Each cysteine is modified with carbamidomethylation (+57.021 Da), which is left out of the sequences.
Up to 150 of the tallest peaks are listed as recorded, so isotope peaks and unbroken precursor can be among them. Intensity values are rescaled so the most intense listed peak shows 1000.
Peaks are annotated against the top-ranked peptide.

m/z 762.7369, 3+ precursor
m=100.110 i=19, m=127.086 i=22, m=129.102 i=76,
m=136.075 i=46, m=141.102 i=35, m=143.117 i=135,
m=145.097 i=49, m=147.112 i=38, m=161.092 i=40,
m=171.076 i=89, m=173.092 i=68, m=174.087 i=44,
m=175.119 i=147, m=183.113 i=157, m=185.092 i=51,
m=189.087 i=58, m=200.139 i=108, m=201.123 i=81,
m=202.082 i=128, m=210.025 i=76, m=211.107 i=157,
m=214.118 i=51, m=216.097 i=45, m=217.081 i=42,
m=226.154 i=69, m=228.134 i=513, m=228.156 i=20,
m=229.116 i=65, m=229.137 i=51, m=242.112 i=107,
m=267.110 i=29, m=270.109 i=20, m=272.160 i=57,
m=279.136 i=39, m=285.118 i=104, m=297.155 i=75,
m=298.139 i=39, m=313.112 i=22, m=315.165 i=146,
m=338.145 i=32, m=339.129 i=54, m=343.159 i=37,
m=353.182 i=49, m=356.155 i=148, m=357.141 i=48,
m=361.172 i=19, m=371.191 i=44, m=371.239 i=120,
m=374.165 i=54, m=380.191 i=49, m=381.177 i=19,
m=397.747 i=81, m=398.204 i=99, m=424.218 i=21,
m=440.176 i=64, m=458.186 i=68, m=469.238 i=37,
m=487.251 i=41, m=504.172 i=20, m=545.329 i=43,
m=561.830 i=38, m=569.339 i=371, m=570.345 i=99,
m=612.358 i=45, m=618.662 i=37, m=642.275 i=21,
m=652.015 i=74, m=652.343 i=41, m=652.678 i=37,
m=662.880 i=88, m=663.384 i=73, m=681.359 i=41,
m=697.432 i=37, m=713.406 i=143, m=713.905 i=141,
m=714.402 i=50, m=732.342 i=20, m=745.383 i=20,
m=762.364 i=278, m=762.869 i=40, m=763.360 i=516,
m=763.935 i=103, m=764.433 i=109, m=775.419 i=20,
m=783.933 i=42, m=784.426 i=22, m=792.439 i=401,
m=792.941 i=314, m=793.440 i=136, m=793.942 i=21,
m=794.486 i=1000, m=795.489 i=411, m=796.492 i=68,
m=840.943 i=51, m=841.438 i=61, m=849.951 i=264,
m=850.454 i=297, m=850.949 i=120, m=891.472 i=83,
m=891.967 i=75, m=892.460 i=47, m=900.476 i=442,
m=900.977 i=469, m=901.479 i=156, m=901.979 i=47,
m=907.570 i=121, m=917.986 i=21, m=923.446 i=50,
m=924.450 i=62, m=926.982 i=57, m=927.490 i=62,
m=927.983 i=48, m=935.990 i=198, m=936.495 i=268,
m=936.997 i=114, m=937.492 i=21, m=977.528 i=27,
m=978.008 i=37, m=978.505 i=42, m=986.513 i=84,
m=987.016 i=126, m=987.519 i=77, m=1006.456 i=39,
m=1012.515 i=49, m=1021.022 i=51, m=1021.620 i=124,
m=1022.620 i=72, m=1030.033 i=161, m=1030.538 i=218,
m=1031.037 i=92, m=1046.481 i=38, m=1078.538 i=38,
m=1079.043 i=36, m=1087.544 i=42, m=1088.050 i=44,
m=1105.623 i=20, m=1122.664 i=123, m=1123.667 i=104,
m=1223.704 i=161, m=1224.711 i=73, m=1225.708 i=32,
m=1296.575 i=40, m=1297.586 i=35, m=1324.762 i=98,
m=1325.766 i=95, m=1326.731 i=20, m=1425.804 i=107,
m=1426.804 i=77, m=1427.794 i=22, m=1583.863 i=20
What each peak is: 175.119 -> y1 +R, 371.239 -> y3 +PV, 569.339 -> y5 +PT, 697.432 -> y6 +K, 794.486 -> y7 +P, 397.747 -> y7++, 907.570 -> y8 +I, 1021.620 -> y9 +N, 1122.664 -> y10 +T, 561.830 -> y10++, 1223.704 -> y11 +T, 612.358 -> y11++, 1324.762 -> y12 +T, 662.880 -> y12++, 1425.804 -> y13 +T, 713.406 -> y13++, 1583.863 -> y15 +GT, 792.439 -> y15++, 849.951 -> y16++ +D, 900.476 -> y17++ +T, 935.990 -> y18++ +A, 986.513 -> y19++ +T, 1030.033 -> y20++ +S, 228.134 -> b2 +IN, 315.165 -> b3 +S, 487.251 -> b5 +TA, 1105.623 -> y10-NH3, 783.933 -> y15-NH3++, 840.943 -> y16-H2O++, 841.438 -> y16-NH3++, 891.472 -> y17-H2O++, 926.982 -> y18-H2O++, 978.008 -> y19-NH3++, 1021.022 -> y20-H2O++, 1078.538 -> y21-NH3++, 211.107 -> b2-NH3, 297.155 -> b3-H2O, 298.139 -> b3-NH3, 398.204 -> b4-H2O, 469.238 -> b5-H2O, 200.139 -> a2, 145.097 -> int(TA-CO), 161.092 -> int(ST-CO), 171.076 -> int(ST-H2O), 173.092 -> int(TA), 174.087 -> int(NS-CO), 189.087 -> int(ST), 202.082 -> int(NS), 216.097 -> int(TN), 217.081 -> int(TD), 226.154 -> int(PK), 361.172 -> int(STAT), 374.165 -> int(NSTA), 229.137 -> b2 13C, 570.345 -> y5 13C, 663.384 -> y12++ 13C, 713.905 -> y13++ 13C, 714.402 -> y13++ 13C2, 792.941 -> y15++ 13C, 793.440 -> y15++ 13C2, 793.942 -> y15++ 13C3, 795.489 -> y7 13C, 796.492 -> y7 13C2, 850.454 -> y16++ 13C, 850.949 -> y16++ 13C2, 891.967 -> y17-H2O++ 13C, 900.977 -> y17++ 13C, 901.479 -> y17++ 13C2, 901.979 -> y17++ 13C3, 927.490 -> y18-H2O++ 13C, 927.983 -> y18-H2O++ 13C2, 936.495 -> y18++ 13C, 936.997 -> y18++ 13C2, 937.492 -> y18++ 13C3, 978.505 -> y19-NH3++ 13C, 987.016 -> y19++ 13C, 987.519 -> y19++ 13C2, 1022.620 -> y9 13C, 1030.538 -> y20++ 13C, 1031.037 -> y20++ 13C2, 1079.043 -> y21-NH3++ 13C, 1123.667 -> y10 13C, 1224.711 -> y11 13C, 1225.708 -> y11 13C2, 1325.766 -> y12 13C, 1426.804 -> y13 13C
Candidate: INSTATDGTTTTTNIPKPTPVR, probability 99%
Mods: none
Theoretical neutral mass: 2285.1863 Da
Explained intensity: 74%
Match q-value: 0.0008
Organism: Dictyostelium discoideum
Precursor neutral mass: 2285.189 Da
Order not shown by the fragments: I1-N2, G8-T9, P18-T19, P20-V21

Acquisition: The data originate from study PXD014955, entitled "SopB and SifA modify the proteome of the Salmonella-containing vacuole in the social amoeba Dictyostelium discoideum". Species listed for the study: Dictyostelium discoideum and Salmonella enterica subsp. enterica serovar Typhimurium str. 14028S. Conditions of this sample: fraction: gel slice 5. Protein digestion was performed with trypsin. The measurements used Q Exactive as the mass spectrometer and HCD for fragmentation.